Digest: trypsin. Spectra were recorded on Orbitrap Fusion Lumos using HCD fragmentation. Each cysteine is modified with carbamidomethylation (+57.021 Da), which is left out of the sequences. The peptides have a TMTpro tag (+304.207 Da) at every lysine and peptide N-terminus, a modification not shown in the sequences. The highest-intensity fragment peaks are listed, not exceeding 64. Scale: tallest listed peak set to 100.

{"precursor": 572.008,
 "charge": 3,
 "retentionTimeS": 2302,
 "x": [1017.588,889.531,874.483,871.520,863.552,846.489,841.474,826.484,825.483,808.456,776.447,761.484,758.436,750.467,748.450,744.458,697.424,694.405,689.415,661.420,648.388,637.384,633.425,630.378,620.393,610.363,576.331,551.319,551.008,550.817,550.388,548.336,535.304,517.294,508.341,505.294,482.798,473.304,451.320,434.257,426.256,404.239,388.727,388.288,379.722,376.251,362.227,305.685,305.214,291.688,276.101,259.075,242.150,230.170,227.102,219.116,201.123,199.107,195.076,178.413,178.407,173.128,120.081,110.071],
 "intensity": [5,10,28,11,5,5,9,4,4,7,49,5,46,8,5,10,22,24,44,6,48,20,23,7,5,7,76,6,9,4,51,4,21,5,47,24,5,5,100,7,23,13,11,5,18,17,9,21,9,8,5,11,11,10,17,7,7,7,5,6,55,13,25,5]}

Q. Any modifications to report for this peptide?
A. Yes, modified as follows: oxidation on M8.

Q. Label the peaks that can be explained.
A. y(1) (451.32), y(2) (550.39), y(3) (697.42), y(4) (825.48), b(1) (376.25), b(2) (505.29), b(3) (576.33), b(4) (689.42), b(5) (776.45), b(6) (889.53), b(7) (1017.59), y(3)-CH4SO (633.43), y(4)-CH4SO (761.48), y(4)-NH3 (808.46), b(5)-H2O (758.44), b(6)-H2O (871.52), a(3) (548.34), a(4) (661.42), a(5) (748.45), internal IS-CO (173.13), internal IS (201.12), internal LQ (242.15), internal QM[Oxidation] (276.10), tag ion (305.21), y(4) isotope (826.48)

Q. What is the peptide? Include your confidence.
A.
1. AEAISLQM[Oxidation]VK [0.99]

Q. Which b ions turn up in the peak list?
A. b1, b2, b3, b4, b5, b6 and b7.

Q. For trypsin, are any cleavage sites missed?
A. The peptide contains none.

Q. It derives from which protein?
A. TBC1 domain family member 15 (TBC1D15, Q8TC07), residues 607 to 616.

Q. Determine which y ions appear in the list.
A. y1, y2, y3 and y4.